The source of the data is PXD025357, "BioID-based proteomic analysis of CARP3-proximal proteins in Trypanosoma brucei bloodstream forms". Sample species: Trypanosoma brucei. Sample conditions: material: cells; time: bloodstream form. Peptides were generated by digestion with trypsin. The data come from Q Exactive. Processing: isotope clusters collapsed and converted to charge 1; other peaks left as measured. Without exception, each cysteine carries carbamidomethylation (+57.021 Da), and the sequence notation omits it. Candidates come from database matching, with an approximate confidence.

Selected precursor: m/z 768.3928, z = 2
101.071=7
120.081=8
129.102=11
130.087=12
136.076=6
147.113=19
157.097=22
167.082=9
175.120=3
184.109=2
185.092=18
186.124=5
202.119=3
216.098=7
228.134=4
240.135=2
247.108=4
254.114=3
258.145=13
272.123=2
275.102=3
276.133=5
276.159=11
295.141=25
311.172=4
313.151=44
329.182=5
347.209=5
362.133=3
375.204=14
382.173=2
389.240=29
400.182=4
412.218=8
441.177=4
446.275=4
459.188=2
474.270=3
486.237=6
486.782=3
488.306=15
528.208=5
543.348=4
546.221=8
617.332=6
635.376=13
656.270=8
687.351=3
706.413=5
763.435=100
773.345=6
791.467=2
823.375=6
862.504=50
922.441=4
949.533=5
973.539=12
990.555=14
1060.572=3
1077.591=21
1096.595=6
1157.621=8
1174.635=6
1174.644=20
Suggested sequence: [-17.0265]-QYSPSQVGAFVLEK
Estimated confidence: very high, 99%
Modified residues: cyclisation to pyroglutamate on the N-terminus; Chemical formula: C71H106N16O22; Theoretical neutral mass: 1534.7668 Da; Precursor error: +2.8 ppm; Matched intensity: 87%; Backbone bonds with an ion: 12 of 13; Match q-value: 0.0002; Taxon: Trypanosoma brucei; Precursor neutral mass: 1534.771 Da; Order not shown by the fragments: Q1-Y2
Interpreted peaks:
101.071=7 "Q immonium"
120.081=8 "F immonium"
129.102=11 "y1-H2O"
130.087=12 "y1-NH3"
136.076=6 "Y immonium"
147.113=19 "y1"
157.097=22 "int VG"
167.082=9 "int SP-H2O"
175.120=3 "none"
184.109=2 "none"
185.092=18 "int SP"
186.124=5 "none"
202.119=3 "none"
216.098=7 "int SQ"
228.134=4 "int QV"
240.135=2 "none"
247.108=4 "a2"
254.114=3 "int SPS-H2O"
258.145=13 "y2-H2O"
272.123=2 "int SPS"
275.102=3 "b2"
276.133=5 "int GAF"
276.159=11 "y2"
295.141=25 "int PSQ-H2O"
311.172=4 "none"
313.151=44 "int PSQ"
329.182=5 "none"
347.209=5 "none"
362.133=3 "b3"
375.204=14 "int VGAF"
382.173=2 "none"
389.240=29 "y3"
400.182=4 "int SPSQ"
412.218=8 "int PSQV"
441.177=4 "b4-H2O"
446.275=4 "none"
459.188=2 "b4"
474.270=3 "none"
486.237=6 "none"
486.782=3 "y9-H2O++"
488.306=15 "y4"
528.208=5 "b5-H2O"
543.348=4 "none"
546.221=8 "b5"
617.332=6 "none"
635.376=13 "y5"
656.270=8 "b6-H2O"
687.351=3 "none"
706.413=5 "y6"
763.435=100 "y7"
773.345=6 "b7"
791.467=2 "none"
823.375=6 "none"
862.504=50 "y8"
922.441=4 "none"
949.533=5 "none"
973.539=12 "y9-NH3"
990.555=14 "y9"
1060.572=3 "y10-NH3"
1077.591=21 "y10"
1096.595=6 "none"
1157.621=8 "y11-NH3"
1174.635=6 "none"
1174.644=20 "y11"